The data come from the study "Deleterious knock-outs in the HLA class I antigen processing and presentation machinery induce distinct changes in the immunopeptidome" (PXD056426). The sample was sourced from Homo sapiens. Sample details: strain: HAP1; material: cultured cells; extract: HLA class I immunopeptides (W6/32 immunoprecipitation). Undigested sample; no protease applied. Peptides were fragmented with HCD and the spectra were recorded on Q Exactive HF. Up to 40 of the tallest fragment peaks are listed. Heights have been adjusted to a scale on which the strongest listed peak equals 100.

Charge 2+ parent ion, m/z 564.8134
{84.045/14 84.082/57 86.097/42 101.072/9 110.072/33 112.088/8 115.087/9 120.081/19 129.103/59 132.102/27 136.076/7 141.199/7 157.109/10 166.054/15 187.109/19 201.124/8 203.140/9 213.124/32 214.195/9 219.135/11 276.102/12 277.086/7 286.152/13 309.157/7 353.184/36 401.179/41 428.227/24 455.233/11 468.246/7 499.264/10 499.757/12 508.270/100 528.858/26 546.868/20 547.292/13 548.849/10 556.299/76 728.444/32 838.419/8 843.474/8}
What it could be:
#1 REDAARAIAGV - 0.50
#2 REDNRRVAL - 0.10
More than one sequence is compatible with the scan.
Observed mass: 1127.612 Da
Fragment matches (top candidate): 728.444 = y8, 843.474 = y9, 286.152 = b2, 401.179 = b3, 556.299 = p-NH3(2+), 84.045 = Imm-E-H2O, 86.097 = Imm-L/I, 112.088 = Imm-R-NH3